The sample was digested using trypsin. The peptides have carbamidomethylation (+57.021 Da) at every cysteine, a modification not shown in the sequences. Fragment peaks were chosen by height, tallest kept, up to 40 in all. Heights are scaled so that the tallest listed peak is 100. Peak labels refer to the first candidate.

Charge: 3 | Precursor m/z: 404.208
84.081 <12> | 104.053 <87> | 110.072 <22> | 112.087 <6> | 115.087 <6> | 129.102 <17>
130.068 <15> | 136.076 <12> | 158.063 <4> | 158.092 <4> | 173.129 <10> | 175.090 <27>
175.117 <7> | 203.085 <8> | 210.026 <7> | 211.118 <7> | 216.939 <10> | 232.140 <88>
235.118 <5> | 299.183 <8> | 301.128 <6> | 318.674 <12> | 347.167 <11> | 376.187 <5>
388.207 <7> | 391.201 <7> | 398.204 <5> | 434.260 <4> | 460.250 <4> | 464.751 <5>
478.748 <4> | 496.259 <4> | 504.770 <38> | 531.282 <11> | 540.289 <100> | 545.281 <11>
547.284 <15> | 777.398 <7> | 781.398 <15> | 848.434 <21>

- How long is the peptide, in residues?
  Residue count: 11.

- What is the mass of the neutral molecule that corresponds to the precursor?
  1209.602 Da, the result of (m/z minus 1.00728) times 3.

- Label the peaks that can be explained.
  104.053 (imm. M); 110.072 (imm. H); 112.087 (imm. R-17); 158.092 (y_1-17); 175.090 (a_2); 175.117 (y_1); 203.085 (b_2); 232.140 (y_2); 235.118 (internal-PH); 299.183 (internal-AAR); 347.167 (y_3); 376.187 (b_7^2+); 391.201 (y_7^2+); 398.204 (precursor-18^3+); 460.250 (y_4); 496.259 (y_9-17^2+); 504.770 (y_9^2+); 531.282 (y_10-18^2+); 540.289 (y_10^2+); 547.284 (y_5); 781.398 (y_7)

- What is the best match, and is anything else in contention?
  1. MAARPHSIDGR | 0.99

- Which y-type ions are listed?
  y1, y2, y3, y4, y5, y7, y9 and y10.

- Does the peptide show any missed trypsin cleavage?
  Zero.